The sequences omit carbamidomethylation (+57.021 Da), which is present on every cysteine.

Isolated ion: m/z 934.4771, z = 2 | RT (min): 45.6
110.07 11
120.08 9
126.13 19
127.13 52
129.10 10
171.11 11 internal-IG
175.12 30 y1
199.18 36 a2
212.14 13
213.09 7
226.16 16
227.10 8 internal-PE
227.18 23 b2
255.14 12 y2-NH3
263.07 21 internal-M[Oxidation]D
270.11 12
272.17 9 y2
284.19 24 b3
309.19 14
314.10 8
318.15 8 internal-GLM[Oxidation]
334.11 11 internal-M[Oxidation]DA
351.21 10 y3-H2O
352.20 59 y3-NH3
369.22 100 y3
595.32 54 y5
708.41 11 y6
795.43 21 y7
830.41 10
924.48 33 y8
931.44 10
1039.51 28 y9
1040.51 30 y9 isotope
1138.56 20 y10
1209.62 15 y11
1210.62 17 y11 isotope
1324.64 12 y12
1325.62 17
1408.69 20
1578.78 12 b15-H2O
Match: LIGLM[Oxidation]DAVDESIPEPPR
ID confidence: 0.99
Calculated monoisotopic mass: 1866.9397 Da
Error: -0.0 ppm

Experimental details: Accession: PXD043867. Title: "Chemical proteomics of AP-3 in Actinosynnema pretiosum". Sample from Actinosynnema pretiosum. The study asks which proteins of the ansamitocin P-3 (AP-3) producer Actinosynnema pretiosum bind its own product. Cell lysates were photo-crosslinked with an AP-3-derived diazirine-alkyne probe (QG-YNE) or a control probe lacking AP-3 (dead-YNE), enriched on streptavidin, and compared by TMT 2-plex in three assays with different UV exposure times. The protein sample was treated with trypsin for digestion. Instrument used: Orbitrap Fusion Lumos. Fragmentation used: HCD.